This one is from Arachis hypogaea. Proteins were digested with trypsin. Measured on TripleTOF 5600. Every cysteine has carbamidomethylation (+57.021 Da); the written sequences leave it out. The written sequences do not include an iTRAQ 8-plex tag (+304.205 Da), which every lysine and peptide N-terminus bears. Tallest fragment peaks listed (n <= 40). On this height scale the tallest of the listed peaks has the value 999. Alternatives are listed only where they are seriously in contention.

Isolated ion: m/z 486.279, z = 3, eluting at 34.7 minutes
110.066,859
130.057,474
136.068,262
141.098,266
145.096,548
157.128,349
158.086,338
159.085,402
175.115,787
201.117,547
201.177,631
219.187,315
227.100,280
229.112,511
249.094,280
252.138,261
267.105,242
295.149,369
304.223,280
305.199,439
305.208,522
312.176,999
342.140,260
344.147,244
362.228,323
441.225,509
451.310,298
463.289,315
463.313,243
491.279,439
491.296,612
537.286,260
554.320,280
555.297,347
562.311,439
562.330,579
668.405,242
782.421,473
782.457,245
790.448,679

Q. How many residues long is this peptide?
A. Its length is 9 residues.

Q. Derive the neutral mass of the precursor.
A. M = (m/z − 1.00728) × 3 = 1455.815 Da.

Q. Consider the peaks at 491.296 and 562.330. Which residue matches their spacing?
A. Gap 71.034: alanine (A), residue mass 71.037.

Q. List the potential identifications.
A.
- WALDILEHR: firm

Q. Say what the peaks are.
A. y2-NH3 295.149; y2 312.176; y3 441.225; b1 491.296; y4-NH3 537.286; b2 562.330; y6 782.421; b4 790.448